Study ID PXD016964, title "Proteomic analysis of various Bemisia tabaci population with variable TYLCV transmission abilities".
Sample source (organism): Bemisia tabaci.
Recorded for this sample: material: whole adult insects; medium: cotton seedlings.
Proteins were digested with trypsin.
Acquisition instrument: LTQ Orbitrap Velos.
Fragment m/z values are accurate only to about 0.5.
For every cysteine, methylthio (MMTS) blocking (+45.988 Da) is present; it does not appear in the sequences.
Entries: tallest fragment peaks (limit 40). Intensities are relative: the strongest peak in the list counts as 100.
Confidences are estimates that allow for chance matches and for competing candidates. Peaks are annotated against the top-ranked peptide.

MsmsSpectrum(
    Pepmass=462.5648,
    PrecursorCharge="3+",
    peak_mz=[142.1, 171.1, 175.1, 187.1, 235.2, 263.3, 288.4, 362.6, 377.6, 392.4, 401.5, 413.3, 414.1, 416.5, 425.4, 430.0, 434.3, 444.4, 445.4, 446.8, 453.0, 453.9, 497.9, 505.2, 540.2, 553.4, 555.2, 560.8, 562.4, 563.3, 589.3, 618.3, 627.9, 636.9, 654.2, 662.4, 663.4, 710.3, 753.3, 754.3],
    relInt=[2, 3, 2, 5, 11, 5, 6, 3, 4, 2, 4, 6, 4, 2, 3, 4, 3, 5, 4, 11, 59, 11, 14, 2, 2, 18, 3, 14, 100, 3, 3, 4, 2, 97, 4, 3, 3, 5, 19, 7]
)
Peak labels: 562.4 y9++, 636.9 y10++, 553.4 y9-H2O++, 497.9 y8++, 235.2 a2, 555.2 b4, 589.3 y5, 416.5 y7++
Rank 1: LCEYIENISKK
Probability: 99%
Share of listed intensity explained: 54%; Bond coverage: 5 of 10; From protein: 6-phosphogluconolactonase (BEMITA_LOCUS2889, A0A9P0F0B8); Location: 20-30; Protein's organism: Bemisia tabaci; Residues the ladder does not order: I5-E6, N7-K11